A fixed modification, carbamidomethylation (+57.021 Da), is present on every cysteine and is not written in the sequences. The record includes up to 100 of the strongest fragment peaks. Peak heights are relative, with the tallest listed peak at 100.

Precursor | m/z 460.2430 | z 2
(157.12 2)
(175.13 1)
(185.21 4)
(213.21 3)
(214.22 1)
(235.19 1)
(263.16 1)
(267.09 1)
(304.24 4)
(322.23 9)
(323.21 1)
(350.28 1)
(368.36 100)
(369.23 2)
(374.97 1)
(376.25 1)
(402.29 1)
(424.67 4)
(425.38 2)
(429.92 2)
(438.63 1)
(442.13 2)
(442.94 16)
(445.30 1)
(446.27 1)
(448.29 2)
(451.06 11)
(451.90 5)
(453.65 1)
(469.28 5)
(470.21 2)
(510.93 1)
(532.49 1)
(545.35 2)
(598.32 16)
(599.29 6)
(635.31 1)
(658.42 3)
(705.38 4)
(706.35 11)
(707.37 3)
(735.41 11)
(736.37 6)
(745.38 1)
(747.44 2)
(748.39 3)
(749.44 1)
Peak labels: 185.21 = b2 | 322.23 = y2 or b3 | 368.36 = y5++ | 424.67 = y6++ | 469.28 = y3 | 470.21 = y3 M+1 | 598.32 = y4 or b5 | 735.41 = y5 | 736.37 = y5 M+1
Top hit: AIHEFFR
Probability: 99%
Close rivals: none found
Modifications: none
Precursor error: +0.3 ppm
Intensity explained: 59%
Bonds covered: 3 of 6
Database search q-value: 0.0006
From protein: TRUD domain-containing protein (CHLRE_01g007651v5, A0A2K3E560)
Taxon: Chlamydomonas reinhardtii
Order not shown by the fragments: H3-E4, F5-R7

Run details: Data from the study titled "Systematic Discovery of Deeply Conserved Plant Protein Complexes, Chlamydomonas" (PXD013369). The biological source of the sample is Chlamydomonas reinhardtii. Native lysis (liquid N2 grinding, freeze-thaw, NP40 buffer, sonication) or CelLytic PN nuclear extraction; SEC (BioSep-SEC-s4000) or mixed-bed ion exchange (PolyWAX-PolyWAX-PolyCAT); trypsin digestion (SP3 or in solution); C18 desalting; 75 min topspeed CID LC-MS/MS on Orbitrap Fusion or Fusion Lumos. The sample: run type: fraction series; strain: UTEX 2337 (cell wall-less); material: whole cells; extract: nuclear extract (CelLytic PN kit); method: size exclusion fractionation (BioSep-SEC-s4000), Orbitrap Fusion; fraction: 27. Protease: trypsin. MS2 resolution: low (0.5 m/z tolerance).